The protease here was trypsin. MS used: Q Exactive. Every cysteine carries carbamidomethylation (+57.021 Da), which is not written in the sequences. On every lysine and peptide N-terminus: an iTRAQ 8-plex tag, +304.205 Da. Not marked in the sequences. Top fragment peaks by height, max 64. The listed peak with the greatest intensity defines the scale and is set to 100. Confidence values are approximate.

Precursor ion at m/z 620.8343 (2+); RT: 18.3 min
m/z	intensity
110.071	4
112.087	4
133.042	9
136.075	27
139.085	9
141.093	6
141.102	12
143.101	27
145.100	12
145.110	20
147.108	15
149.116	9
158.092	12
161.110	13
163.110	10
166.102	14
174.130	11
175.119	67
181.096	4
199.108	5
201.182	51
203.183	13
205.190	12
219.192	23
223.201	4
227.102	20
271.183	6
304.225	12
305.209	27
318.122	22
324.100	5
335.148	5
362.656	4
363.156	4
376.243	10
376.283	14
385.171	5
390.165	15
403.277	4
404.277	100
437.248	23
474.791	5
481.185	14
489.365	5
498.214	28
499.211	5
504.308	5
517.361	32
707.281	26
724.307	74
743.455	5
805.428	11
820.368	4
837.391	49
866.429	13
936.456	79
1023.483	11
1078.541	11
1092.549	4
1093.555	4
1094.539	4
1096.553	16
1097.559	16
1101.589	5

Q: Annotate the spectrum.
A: 404.277 (b1), 724.307 (y5), 175.119 (y1), 837.391 (y6), 517.361 (b2), 498.214 (y3), 136.075 (imm Y), 707.281 (y5-17), 318.122 (y2-17), 227.102 (int(PE)), 390.165 (int(PEY)), 481.185 (y3-17), 376.283 (a1), 158.092 (y1-17), 133.042 (imm C(cam)), 335.148 (y2), 743.455 (b4), 324.100 (int(YC)), 199.108 (int(PE-28)), 489.365 (a2), 820.368 (y6-17), 112.087 (imm R-17), 362.656 (y5^2+)

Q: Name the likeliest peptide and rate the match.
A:
  VIPEYCR, probable